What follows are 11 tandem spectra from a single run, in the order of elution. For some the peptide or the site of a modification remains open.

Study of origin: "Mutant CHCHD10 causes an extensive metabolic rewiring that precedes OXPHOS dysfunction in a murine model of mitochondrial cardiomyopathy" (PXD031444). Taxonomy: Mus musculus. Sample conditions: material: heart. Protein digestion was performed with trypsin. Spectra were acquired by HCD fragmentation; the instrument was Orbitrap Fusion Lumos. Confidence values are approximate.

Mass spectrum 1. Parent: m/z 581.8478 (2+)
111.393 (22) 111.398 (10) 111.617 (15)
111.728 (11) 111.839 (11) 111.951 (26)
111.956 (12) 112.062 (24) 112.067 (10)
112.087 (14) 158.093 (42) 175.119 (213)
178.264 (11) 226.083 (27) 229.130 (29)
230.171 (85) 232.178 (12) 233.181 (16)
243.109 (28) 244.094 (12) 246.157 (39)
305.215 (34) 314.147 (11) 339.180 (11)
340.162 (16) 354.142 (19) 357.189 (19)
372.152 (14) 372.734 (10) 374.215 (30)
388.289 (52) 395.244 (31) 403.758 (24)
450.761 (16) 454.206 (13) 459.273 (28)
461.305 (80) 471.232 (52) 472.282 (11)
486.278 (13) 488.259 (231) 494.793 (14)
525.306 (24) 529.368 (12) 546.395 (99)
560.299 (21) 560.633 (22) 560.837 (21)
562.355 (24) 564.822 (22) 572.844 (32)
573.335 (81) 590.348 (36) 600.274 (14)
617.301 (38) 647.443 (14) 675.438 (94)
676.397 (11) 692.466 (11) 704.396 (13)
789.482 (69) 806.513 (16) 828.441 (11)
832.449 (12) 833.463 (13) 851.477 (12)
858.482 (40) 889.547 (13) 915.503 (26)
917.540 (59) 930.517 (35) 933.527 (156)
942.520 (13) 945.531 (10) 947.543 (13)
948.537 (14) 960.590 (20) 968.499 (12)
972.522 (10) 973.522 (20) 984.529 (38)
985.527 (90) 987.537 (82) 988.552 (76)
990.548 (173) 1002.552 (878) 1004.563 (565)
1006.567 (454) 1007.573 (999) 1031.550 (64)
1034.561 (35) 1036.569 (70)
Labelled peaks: 112.09 [immonium R-NH3]; 158.09 [y1-NH3]; 175.12 [y1]; 229.13 [y2-NH3]; 246.16 [y2]; 305.22 [intact tag]; 314.15 [int. NQA]; 354.14 [int. ENQ-H2O]; 357.19 [y3-NH3]; 372.15 [int. ENQ]; 374.22 [y3]; 395.24 [b4++]; 450.76 [b5-NH3++]; 459.27 [b5++]; 471.23 [y4-NH3]; 486.28 [b6-NH3++]; 488.26 [y4]; 494.79 [b6++]; 525.31 [y6++]; 529.37 [b2-NH3]; 546.40 [b2]; 572.84 [p-H2O++]; 573.34 [p-NH3++]; 600.27 [y5-NH3]; 617.30 [y5]; 647.44 [a3]; 675.44 [b3]; 676.40 [int. K(+304.21)EN]; 789.48 [b4]; 889.55 [a5]; 917.54 [b5]
Assignment: LK(+304.21)ENQAR
Est. probability: 0.99
Chemical formula: C43[13C]7H88N14[15N]2O15 | Theoretical neutral mass: 1161.6791 Da | Organism: Mus musculus | Measured neutral mass: 1161.681 Da

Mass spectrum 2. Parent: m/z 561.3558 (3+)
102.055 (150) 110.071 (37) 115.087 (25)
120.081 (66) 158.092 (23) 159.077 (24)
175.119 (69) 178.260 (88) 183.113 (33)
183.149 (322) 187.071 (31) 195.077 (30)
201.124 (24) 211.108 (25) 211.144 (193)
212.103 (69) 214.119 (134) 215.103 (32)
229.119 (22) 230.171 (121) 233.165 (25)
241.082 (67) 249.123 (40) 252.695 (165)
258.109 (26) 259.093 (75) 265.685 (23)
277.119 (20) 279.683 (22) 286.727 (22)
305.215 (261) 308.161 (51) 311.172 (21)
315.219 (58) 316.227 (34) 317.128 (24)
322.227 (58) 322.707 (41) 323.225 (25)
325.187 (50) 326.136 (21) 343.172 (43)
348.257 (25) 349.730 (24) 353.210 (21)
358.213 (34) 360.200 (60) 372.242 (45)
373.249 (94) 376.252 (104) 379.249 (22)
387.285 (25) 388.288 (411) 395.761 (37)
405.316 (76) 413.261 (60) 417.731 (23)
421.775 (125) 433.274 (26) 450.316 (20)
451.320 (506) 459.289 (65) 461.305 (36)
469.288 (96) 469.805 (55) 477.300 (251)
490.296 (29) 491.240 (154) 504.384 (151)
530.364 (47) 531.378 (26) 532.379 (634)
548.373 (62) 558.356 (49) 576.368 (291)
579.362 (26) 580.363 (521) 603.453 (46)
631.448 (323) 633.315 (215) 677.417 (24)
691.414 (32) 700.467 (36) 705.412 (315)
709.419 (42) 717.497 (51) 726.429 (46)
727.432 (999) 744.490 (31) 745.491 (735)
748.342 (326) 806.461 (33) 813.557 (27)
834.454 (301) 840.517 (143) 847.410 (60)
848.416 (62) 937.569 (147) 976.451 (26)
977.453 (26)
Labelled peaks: 102.06 [immonium E]; 120.08 [immonium F]; 183.15 [int. PL-CO]; 211.14 [int. PL]; 212.10 [int. NP]; 214.12 [int. VN]; 249.12 [int. FE-CO]; 277.12 [int. FE]; 305.22 [intact tag]; 311.17 [int. VNP]; 316.23 [b3++]; 325.19 [int. NPL]; 358.21 [int. PLF]; 373.25 [b4++]; 405.32 [a1]; 413.26 [b5-NH3++]; 421.78 [b5++]; 451.32 [y1]; 469.29 [y5++]; 469.81 [b6-NH3++]; 504.38 [a2]; 532.38 [b2]; 580.36 [y2]; 603.45 [a3]; 631.45 [b3]; 709.42 [y3-H2O]; 717.50 [a4]; 727.43 [y3]; 745.49 [b4]; 840.52 [y4]; 937.57 [y5]
Assignment: K(+304.21)VVNPLFEK(+304.21)
Est. probability: 0.95
Chemical formula: C67[13C]14H134N14[15N]4O19 | Theoretical neutral mass: 1681.0424 Da | Organism: Mus musculus | Measured neutral mass: 1681.046 Da

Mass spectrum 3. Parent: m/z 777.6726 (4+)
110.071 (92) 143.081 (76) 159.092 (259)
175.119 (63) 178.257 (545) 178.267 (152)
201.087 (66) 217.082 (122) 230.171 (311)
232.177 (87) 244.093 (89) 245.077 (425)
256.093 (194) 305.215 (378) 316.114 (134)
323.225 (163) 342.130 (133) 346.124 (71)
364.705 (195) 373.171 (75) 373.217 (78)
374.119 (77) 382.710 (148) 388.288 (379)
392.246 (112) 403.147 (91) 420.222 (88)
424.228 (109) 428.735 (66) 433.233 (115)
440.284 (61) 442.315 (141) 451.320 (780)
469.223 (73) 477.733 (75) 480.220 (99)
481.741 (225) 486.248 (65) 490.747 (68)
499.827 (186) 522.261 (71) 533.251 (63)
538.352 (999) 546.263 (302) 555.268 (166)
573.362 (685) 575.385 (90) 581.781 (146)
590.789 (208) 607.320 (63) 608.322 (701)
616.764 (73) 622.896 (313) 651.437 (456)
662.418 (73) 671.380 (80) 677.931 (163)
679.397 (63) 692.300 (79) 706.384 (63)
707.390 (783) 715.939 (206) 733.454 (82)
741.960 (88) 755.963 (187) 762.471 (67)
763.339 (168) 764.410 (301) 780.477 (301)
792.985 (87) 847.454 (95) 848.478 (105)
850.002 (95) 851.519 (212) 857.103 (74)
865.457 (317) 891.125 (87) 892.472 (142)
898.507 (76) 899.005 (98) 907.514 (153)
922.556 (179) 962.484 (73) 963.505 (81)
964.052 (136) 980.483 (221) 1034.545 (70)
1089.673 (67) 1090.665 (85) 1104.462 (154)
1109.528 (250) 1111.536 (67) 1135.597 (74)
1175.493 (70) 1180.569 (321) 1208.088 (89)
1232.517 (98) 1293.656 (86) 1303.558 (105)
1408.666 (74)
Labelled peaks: 143.08 [int. AA]; 201.09 [int. EA]; 217.08 [int. SE]; 245.08 [int. DE]; 305.22 [intact tag]; 316.11 [int. DEA]; 346.12 [int. TDE]; 373.17 [int. SEVG]; 392.25 [b1]; 403.15 [int. GTDE]; 451.32 [y1]; 538.35 [y2]; 575.39 [int. K(+304.21)AA]; 608.32 [b3]; 651.44 [y3]; 662.42 [int. TQK(+304.21)]; 677.93 [y7++]; 679.40 [a4]; 707.39 [b4]; 733.45 [y8-NH3++]; 741.96 [y8++]; 762.47 [y4-H2O]; 764.41 [b5]; 780.48 [y4]; 847.45 [b6-H2O]; 850.00 [y10++]; 851.52 [y5]; 865.46 [b6]; 898.51 [y11-H2O++]; 899.01 [y11-NH3++]; 907.51 [y11++]; 922.56 [y6]; 962.48 [b7-H2O]; 964.05 [y12++]; 980.48 [b7]; 1109.53 [b8]; 1180.57 [b9]; 1293.66 [b10]; 1408.67 [b11]
Assignment: (+304.21)-SSEVGTDEALDDTQK(+304.21)AAELSK(+304.21) with an M+1 precursor
Est. probability: 0.99
Chemical formula: C113[13C]21H223N27[15N]6O49 | Theoretical neutral mass: 3105.6499 Da | Organism: Mus musculus | Measured neutral mass: 3106.661 Da (M+1 peak)

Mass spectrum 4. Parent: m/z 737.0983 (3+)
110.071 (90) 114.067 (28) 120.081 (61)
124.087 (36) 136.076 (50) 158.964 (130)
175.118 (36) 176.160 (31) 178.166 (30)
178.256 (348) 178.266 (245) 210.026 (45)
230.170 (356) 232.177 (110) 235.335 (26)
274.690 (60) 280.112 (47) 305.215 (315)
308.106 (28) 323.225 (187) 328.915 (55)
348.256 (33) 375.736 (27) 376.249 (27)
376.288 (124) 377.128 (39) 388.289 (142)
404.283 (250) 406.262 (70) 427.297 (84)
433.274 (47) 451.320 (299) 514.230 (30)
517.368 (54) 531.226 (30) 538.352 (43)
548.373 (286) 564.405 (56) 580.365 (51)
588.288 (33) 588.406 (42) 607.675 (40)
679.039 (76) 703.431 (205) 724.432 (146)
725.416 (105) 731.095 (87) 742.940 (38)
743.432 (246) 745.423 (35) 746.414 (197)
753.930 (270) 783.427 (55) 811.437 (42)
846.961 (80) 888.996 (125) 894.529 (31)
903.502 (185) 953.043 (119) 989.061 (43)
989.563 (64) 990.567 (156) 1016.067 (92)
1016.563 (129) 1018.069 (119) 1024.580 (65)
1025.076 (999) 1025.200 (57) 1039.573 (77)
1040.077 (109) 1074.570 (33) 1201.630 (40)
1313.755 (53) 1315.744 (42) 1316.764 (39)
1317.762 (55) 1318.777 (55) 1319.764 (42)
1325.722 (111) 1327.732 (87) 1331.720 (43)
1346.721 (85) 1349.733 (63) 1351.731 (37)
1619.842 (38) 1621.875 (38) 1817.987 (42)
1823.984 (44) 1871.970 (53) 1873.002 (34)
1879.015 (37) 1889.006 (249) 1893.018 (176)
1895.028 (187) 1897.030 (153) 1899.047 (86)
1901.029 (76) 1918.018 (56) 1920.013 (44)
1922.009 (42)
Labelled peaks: 305.22 [intact tag]; 376.29 [a1]; 404.28 [b1]; 451.32 [y1]; 517.37 [b2]; 538.35 [y2]; 588.41 [b3]; 703.43 [b4]; 724.43 [y3]; 731.10 [p-H2O+++]; 743.43 [b8++]; 745.42 [y7-NH3++]; 753.93 [y7++]; 783.43 [int. NVK(+304.21)D(+21.98)]; 811.44 [y8++]; 846.96 [y9++]; 903.50 [y10++]; 1621.88 [y8]
Assignment: (+304.21)-VIADNVK(+304.21)DWSK(+304.21) with a sodium ion in place of a proton (+21.982 Da); the site is not settled
Est. probability: 0.90
Organism: Mus musculus | Measured neutral mass: 2208.273 Da

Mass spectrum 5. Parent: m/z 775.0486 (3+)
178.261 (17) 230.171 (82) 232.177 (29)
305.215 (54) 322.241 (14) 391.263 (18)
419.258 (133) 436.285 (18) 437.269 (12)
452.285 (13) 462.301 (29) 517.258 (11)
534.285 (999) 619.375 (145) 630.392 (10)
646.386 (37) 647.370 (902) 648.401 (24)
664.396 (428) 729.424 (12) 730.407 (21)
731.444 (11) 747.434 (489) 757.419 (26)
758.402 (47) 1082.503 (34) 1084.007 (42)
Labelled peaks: 305.22 [intact tag]; 452.29 [b1]; 729.42 [a4]; 757.42 [b4]
Assignment: (+304.21)-FAAYFQQGDMESNGK(+304.21), carrying a sodium ion in place of a proton (+21.982 Da) at an undetermined site
Est. probability: 0.30
Measured neutral mass: 2322.124 Da

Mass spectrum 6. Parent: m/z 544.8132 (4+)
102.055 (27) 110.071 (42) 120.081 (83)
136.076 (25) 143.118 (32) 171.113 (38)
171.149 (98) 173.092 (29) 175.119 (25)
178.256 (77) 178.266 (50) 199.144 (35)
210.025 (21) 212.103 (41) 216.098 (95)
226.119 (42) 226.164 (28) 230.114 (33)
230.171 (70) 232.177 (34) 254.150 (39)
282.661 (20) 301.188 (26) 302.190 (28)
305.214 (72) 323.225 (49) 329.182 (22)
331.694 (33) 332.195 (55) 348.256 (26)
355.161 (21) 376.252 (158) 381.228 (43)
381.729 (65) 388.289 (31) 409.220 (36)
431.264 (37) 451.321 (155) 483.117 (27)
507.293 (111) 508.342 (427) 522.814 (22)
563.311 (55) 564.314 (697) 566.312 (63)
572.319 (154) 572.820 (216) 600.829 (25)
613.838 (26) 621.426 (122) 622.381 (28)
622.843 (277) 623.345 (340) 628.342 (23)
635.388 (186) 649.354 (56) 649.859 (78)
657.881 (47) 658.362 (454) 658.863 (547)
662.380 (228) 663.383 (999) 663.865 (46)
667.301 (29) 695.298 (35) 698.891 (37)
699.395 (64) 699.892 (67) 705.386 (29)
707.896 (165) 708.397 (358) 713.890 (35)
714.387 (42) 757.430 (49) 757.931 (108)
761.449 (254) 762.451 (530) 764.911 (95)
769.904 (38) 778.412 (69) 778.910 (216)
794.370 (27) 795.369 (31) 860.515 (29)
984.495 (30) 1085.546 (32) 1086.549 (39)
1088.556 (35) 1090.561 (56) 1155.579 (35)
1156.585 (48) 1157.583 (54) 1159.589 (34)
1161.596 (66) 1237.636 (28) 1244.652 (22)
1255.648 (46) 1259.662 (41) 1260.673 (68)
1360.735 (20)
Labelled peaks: 143.12 [int. VA-CO]; 171.11 [int. VA]; 171.15 [int. VV-CO]; 173.09 [int. AT]; 199.14 [int. VV]; 212.10 [int. ATG-H2O]; 216.10 [int. NT]; 226.16 [y1++]; 230.11 [int. ATG]; 305.21 [intact tag]; 329.18 [int. VATG]; 348.26 [a1]; 376.25 [b1]; 451.32 [y1]; 507.29 [b2]; 508.34 [y2]; 563.31 [y8-H2O++]; 564.31 [b3]; 572.32 [y8++]; 572.82 [y8++ isotope]; 613.84 [y9-H2O++]; 621.43 [y3]; 622.84 [y9++]; 623.35 [y9++ isotope]; 635.39 [a4]; 649.35 [y10-H2O++]; 649.86 [y10-H2O++ isotope]; 658.36 [y10++]; 658.86 [y10++ isotope]; 663.38 [b4]; 698.89 [y11-H2O++]; 707.90 [y11++]; 757.43 [y12++]; 762.45 [b5]
Assignment: (+304.21)-AMGVVVATGVNTEIGK(+304.21) + a sodium ion in place of a proton (+21.982 Da) (site open)
Est. probability: 0.90
Organism: Mus musculus | Measured neutral mass: 2175.224 Da

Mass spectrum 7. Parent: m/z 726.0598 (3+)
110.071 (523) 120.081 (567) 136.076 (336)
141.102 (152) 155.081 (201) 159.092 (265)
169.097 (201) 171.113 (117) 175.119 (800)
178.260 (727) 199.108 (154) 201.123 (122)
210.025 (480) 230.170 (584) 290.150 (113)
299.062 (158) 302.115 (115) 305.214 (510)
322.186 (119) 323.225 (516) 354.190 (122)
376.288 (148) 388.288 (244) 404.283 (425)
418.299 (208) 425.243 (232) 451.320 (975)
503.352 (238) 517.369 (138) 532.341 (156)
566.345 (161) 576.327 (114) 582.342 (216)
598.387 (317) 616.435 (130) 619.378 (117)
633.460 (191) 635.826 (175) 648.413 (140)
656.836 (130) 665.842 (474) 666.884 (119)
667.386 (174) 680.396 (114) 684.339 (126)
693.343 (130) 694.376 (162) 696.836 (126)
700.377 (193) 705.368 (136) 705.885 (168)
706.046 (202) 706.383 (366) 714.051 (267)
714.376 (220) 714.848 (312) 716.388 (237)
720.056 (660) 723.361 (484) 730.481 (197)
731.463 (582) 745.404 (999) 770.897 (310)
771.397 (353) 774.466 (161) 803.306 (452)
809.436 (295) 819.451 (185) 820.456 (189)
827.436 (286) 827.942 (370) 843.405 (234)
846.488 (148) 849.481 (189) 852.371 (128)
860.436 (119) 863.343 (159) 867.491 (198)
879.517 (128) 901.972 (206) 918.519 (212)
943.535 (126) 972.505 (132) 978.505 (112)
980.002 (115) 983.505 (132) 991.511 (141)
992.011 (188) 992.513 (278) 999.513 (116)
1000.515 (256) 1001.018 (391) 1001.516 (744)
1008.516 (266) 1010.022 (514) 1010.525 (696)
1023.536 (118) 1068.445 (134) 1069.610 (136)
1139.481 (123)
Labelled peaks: 120.08 [immonium F]; 136.08 [immonium Y]; 175.12 [y1]; 305.21 [intact tag]; 322.19 [y2]; 376.29 [a1]; 404.28 [b1]; 503.35 [b2]; 582.34 [y4]; 616.44 [b3]; 656.84 [y7-H2O++]; 665.84 [y7++]; 714.85 [y8-NH3++]; 716.39 [b7++]; 720.06 [p-H2O+++]; 723.36 [y8++]; 731.46 [b4]; 745.40 [y5]; 846.49 [b5]; 992.51 [b11-H2O++]
Assignment: (+304.21)-VVLDDK(+304.21)DYFLFR plus a calcium ion in place of two protons (+37.947 Da), site not determined
Est. probability: 0.90
Measured neutral mass: 2175.158 Da

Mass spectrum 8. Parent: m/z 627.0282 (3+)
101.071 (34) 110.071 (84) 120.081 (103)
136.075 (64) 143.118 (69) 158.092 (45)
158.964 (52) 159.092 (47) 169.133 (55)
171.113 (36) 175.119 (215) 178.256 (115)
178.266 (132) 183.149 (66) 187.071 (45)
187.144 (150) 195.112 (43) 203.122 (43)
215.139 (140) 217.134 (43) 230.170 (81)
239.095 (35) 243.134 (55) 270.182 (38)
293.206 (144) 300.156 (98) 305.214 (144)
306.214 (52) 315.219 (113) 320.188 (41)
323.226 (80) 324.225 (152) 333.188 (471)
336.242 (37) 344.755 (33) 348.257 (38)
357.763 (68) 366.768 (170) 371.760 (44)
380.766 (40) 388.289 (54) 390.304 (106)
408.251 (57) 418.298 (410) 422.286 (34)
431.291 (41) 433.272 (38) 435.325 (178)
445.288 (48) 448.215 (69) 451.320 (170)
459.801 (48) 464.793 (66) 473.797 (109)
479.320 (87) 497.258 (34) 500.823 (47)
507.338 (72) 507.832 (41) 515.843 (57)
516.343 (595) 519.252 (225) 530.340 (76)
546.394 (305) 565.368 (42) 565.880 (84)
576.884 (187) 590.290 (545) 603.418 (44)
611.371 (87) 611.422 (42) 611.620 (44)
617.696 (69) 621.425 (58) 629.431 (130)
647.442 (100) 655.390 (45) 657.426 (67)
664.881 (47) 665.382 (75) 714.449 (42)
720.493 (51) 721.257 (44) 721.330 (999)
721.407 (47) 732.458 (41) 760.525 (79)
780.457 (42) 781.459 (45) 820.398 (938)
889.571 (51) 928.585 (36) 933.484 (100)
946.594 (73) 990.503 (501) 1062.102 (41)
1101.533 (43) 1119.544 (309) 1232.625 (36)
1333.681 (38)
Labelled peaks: 143.12 [int. GI-CO]; 158.09 [y1-NH3]; 171.11 [int. GI]; 175.12 [y1]; 187.07 [int. EG]; 187.14 [int. TI-CO]; 215.14 [int. TI]; 243.13 [int. IE]; 270.18 [int. GIV]; 300.16 [int. IEG]; 305.21 [intact tag]; 315.22 [b3-H2O++]; 324.23 [b3++]; 333.19 [y3]; 371.76 [b4-H2O++]; 380.77 [b4++]; 445.29 [b5++]; 448.22 [y4]; 464.79 [b6-H2O++]; 473.80 [b6++]; 519.25 [y5]; 530.34 [b7++]; 546.39 [b2]; 590.29 [y6]; 629.43 [b3-H2O]; 647.44 [b3]; 721.33 [y7]; 760.53 [b4]; 820.40 [y8]; 889.57 [b5]; 928.59 [b6-H2O]; 933.48 [y9]; 946.59 [b6]; 990.50 [y10]; 1101.53 [y11-H2O]; 1119.54 [y11]; 1232.63 [y12]; 1333.68 [y13]
Assignment: LK(+304.21)TIEGIVMAADSAR
Est. probability: 0.99
Chemical formula: C75[13C]7H144N20[15N]2O25S | Theoretical neutral mass: 1878.0569 Da | Organism: Mus musculus | Measured neutral mass: 1878.063 Da

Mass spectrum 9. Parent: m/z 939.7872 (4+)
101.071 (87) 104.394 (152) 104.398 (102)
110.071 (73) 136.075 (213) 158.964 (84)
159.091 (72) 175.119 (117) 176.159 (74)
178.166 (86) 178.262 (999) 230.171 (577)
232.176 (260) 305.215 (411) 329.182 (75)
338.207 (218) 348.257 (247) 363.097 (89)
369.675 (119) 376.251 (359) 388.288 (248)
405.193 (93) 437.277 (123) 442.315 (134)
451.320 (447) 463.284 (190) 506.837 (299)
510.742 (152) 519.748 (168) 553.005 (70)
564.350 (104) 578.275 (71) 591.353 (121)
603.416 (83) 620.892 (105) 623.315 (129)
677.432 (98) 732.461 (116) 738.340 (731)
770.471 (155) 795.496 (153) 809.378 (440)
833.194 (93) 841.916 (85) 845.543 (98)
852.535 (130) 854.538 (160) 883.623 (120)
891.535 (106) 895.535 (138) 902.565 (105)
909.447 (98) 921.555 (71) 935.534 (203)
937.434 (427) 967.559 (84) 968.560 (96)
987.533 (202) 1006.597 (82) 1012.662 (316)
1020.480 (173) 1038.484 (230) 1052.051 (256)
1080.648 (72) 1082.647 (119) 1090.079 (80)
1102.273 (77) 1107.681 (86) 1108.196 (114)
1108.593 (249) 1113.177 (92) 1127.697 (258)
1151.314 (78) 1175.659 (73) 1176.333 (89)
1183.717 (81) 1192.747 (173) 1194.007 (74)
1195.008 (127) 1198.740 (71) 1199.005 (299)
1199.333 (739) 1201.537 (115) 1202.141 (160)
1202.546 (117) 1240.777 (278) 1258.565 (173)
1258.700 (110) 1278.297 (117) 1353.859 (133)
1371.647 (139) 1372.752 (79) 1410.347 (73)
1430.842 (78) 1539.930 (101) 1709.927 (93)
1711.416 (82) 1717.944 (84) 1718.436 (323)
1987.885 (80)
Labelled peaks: 101.07 [immonium Q]; 136.08 [immonium Y]; 159.09 [immonium W]; 305.22 [intact tag]; 348.26 [a1]; 363.10 [int. SC(+57.02)D]; 376.25 [b1]; 442.32 [y2++]; 451.32 [y1]; 463.28 [b2]; 506.84 [y3++]; 564.35 [y4++]; 603.42 [int. GLK(+304.21)]; 620.89 [y5++]; 623.32 [b3]; 677.43 [y6++]; 732.46 [int. GLK(+304.21)E]; 738.34 [b4]; 770.47 [y7++]; 795.50 [y12+++]; 809.38 [b5]; 833.19 [y13+++]; 883.62 [y2]; 891.54 [y9++]; 909.45 [a6]; 937.43 [b6]; 987.53 [b13++]; 1006.60 [y18+++]; 1012.66 [y3]; 1020.48 [b7-H2O]; 1038.48 [b7]; 1052.05 [b14++]; 1102.27 [b21+++]; 1107.68 [y10++]; 1108.59 [b15++]; 1127.70 [y4]; 1192.75 [y12++]; 1201.54 [b8]; 1202.55 [b8 isotope]; 1240.78 [y5]; 1258.57 [b9]; 1353.86 [y6]; 1371.65 [b10]; 1539.93 [y7]
Assignment: (+304.21)-ASC(+57.02)DAQTYGIGLK(+304.21)ELWIIDEK(+304.21)K(+304.21) with an M+1 precursor
Est. probability: 0.99
Chemical formula: C145[13C]28H280N32[15N]8O48S | Theoretical neutral mass: 3754.1122 Da | Organism: Mus musculus | Measured neutral mass: 3755.120 Da (M+1 peak)

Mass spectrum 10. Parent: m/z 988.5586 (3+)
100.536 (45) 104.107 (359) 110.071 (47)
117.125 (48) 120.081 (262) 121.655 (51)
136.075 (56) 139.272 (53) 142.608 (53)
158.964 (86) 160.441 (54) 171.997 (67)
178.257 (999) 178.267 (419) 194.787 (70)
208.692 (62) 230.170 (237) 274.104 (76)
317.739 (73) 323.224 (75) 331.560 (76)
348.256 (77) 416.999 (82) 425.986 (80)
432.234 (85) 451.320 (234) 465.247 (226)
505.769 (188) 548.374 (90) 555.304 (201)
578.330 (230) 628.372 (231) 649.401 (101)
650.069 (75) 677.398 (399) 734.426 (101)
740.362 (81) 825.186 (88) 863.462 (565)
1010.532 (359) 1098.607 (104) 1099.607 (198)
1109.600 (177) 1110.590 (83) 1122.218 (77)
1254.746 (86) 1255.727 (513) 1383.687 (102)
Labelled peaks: 120.08 [immonium F]; 274.10 [int. SDA]; 451.32 [y1]; 465.25 [b1]; 578.33 [b2]; 628.37 [y5++]; 649.40 [a3]; 677.40 [b3]; 734.43 [b4]; 863.46 [b5]; 1010.53 [b6]; 1109.60 [b7]; 1255.73 [y5]
Assignment: (+304.21)-C(+57.02)LVGEFVSDALLVPDK(+304.21)C(+57.02)K(+304.21) with an M+1 precursor
Est. probability: 0.99
Chemical formula: C114[13C]21H223N25[15N]6O37S2 | Theoretical neutral mass: 2961.6489 Da | Organism: Mus musculus | Measured neutral mass: 2962.654 Da (M+1 peak)

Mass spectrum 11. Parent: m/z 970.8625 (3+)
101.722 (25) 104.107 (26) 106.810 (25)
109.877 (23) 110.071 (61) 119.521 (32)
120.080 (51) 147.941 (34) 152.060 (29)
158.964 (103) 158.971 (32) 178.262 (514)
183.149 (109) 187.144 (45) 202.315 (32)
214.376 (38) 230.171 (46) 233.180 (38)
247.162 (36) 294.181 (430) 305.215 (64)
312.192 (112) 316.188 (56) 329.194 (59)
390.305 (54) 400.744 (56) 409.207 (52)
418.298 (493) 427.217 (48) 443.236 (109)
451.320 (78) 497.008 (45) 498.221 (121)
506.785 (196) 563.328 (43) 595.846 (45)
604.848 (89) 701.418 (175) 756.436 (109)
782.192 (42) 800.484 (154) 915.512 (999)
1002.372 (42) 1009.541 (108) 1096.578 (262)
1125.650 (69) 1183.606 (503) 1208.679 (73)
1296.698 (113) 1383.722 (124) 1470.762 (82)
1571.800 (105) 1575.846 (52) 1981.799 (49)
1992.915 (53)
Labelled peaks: 294.18 [int. PLT-H2O]; 305.22 [intact tag]; 312.19 [int. PLT]; 316.19 [int. TIT]; 329.19 [y3]; 390.31 [a1]; 418.30 [b1]; 427.22 [int. DPLT]; 443.24 [y4]; 498.22 [int. PADVD]; 701.42 [b4]; 756.44 [y7]; 800.48 [b5]; 915.51 [b6]; 1009.54 [y10]; 1096.58 [y11]; 1125.65 [b8]; 1183.61 [y12]; 1208.68 [b9-H2O]; 1296.70 [y13]; 1383.72 [y14]; 1470.76 [y15]; 1571.80 [y16]
Assignment: (+304.21)-IPADVDPLTITSSLSSD(-18.01)GVLTVNGPR
Est. probability: 0.80
Competing matches: (+304.21)-IPADVDPLTITSSLSS(-18.01)DGVLTVNGPR (0.05)
Positional isomers that this scan does not fully resolve.
Organism: Mus musculus | Measured neutral mass: 2909.566 Da